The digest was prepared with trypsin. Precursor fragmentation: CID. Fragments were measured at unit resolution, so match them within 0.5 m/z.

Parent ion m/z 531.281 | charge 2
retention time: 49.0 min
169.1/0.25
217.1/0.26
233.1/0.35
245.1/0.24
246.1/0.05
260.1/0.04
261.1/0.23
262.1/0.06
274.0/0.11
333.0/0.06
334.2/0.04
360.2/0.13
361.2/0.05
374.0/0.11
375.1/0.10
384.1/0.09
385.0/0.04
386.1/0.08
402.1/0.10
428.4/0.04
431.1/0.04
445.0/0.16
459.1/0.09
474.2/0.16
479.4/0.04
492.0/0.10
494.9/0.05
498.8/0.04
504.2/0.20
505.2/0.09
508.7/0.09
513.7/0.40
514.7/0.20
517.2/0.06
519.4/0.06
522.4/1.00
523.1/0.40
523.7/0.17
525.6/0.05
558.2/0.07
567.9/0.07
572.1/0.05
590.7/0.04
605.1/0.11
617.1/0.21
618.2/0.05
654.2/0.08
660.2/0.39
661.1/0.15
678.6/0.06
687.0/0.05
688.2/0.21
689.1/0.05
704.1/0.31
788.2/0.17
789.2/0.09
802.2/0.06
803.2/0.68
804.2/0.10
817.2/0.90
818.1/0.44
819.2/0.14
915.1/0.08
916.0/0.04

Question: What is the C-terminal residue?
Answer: Lysine, K.

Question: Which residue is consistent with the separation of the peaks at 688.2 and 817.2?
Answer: The separation is 129.0, consistent with glutamate (E) at residue mass 129.0.

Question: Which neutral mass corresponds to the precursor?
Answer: 1060.547 Da, the result of (m/z minus 1.00728) times 2.

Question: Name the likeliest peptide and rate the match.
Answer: LMEAIEDLK [secure, 99%]

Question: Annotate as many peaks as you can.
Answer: 260.1 is y2; 504.2 is y4; 617.1 is y5; 688.2 is y6; 817.2 is y7; 245.1 is b2; 374.0 is b3; 445.0 is b4; 558.2 is b5; 802.2 is b7; 915.1 is b8; 217.1 is a2; 522.4 is precursor-18^2+; 523.1 is precursor-17^2+; 618.2 is y5 M+1; 689.1 is y6 M+1; 818.1 is y7 M+1; 916.0 is b8 M+1

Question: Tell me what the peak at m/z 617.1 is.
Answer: The ion y5 accounts for m/z 617.1: the last 5 residues (IEDLK), charge 1+.